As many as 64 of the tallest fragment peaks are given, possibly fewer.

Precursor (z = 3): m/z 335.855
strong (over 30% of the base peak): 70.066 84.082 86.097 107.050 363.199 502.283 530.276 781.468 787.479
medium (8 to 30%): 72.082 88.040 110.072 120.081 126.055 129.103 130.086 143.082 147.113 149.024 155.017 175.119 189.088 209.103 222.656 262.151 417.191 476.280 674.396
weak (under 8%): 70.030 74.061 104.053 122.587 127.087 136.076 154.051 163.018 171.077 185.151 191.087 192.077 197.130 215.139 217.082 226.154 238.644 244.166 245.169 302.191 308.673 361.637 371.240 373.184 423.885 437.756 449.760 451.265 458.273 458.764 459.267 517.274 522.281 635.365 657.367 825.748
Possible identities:
* MREILTSR (firm)
Chemical formula: C41H76N14O13S | Explained intensity: 35% | Bond coverage: 6 of 7 | From protein: 2-amino-4-hydroxy-6-hydroxymethyldihydropteridine pyrophosphokinase (folK, O25680) | Residues: 2-9 | Taxon: Helicobacter pylori | Measured neutral mass: 1004.543 Da | Stretches of unproven order: R2-E3
Annotated peaks:
y1: 175.119
y2: 262.151
y3: 363.199
y4: 476.280
y4++: 238.644
y7++: 437.756
b3: 417.191
b3++: 209.103
b4: 530.276
y4-H2O: 458.273
a4: 502.283
imm T: 74.061
imm L/I: 86.097
imm M: 104.053

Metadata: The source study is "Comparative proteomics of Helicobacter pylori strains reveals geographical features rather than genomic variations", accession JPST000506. Conditions of this sample: organism: Helicobacter pylori. Digestion of the proteins employed trypsin.